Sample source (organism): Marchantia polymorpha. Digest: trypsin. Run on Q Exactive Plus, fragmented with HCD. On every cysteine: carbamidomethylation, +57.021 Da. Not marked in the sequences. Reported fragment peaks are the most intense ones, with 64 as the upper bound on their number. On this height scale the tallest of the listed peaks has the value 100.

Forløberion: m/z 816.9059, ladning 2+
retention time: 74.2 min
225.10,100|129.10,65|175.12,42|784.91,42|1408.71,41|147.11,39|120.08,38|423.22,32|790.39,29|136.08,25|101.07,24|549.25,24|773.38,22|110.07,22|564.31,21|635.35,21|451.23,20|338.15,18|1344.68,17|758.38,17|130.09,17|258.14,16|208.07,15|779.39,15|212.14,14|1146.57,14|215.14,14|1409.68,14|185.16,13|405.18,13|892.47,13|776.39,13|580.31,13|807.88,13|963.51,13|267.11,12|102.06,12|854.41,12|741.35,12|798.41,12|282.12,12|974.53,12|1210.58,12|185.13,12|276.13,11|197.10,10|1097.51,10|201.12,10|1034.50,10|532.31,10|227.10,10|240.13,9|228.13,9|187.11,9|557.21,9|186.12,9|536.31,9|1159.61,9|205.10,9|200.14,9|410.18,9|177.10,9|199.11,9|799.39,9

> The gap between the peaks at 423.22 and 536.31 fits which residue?
The two peaks differ by 113.09; this matches leucine or isoleucine (L/I), residue mass 113.08.

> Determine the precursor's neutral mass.
Neutral mass: 1631.797 Da; formula: (m/z − 1.00728) × 2.

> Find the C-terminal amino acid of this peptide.
Lysine, symbol K.

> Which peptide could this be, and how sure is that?
SHGQM[+15.9949]LAINEIFEK
Reliability: high

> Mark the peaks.
101.07 = immonium Q, 102.06 = immonium E, 110.07 = immonium H, 120.08 = immonium F, 129.10 = y1-H2O+, 130.09 = y1-NH3+, 147.11 = y1+, 185.13 = internal LA, 197.10 = a2+, 200.14 = internal IN-CO, 225.10 = b2+, 228.13 = internal IN, 258.14 = y2-H2O+, 282.12 = b3+, 410.18 = b4+, 423.22 = y3+, 536.31 = y4+, 549.25 = b10++, 557.21 = b5+, 741.35 = b7+, 773.38 = y13++, 779.39 = y6+, 784.91 = precursor-CH4SO++, 854.41 = b8+, 892.47 = y7+, 963.51 = y8+, 1097.51 = b10+, 1210.58 = b11+, 1408.71 = y12+

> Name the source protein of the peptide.
Large ribosomal subunit protein eL20 domain-containing protein (AXG93_773s1220, A0A176WAZ8), residues 100 to 113; it is shared, with other genes numbering 1.

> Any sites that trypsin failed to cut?
Count: 0.

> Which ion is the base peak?
m/z 225.10 is labelled b2+, which refers to the first 2 residues (SH), charge 1+.

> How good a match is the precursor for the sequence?
Compared with the calculated m/z (816.9061), the error amounts to -0.3 ppm.